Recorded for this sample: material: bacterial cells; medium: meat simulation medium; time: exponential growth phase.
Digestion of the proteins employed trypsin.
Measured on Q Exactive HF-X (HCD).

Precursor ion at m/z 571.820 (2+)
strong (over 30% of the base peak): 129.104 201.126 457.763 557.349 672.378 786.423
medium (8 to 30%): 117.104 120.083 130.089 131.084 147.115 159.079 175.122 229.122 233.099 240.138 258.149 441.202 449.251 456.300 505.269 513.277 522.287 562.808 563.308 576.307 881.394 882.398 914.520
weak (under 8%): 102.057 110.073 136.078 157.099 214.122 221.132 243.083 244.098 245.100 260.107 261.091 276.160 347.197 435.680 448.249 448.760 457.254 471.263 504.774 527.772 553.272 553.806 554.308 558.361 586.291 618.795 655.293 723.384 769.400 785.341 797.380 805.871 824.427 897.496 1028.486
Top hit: VEKNDTPAIR
Confidence: very strong
Chemical formula: C48H83N15O17
Share of listed intensity explained: 52%
Taxon: Brochothrix thermosphacta
Peptide ends: one end was not made by the enzyme
What each peak is: Imm-E (102.057) | y1 (175.122) | a2 (201.126) | b2 (229.122) | int(EK-H2O) (240.138) | int(EK) (258.149) | y8-H2O++ (448.760) | y8-NH3++ (449.251) | y4 (456.300) | y8++ (457.763) | b4 (471.263) | y9-H2O++ (513.277) | y9++ (522.287) | y5 (557.349) | prec-NH3++ (563.308) | b5 (586.291) | y6 (672.378) | y7-NH3 (769.400) | y7 (786.423) | y8-NH3 (897.496) | y8 (914.520)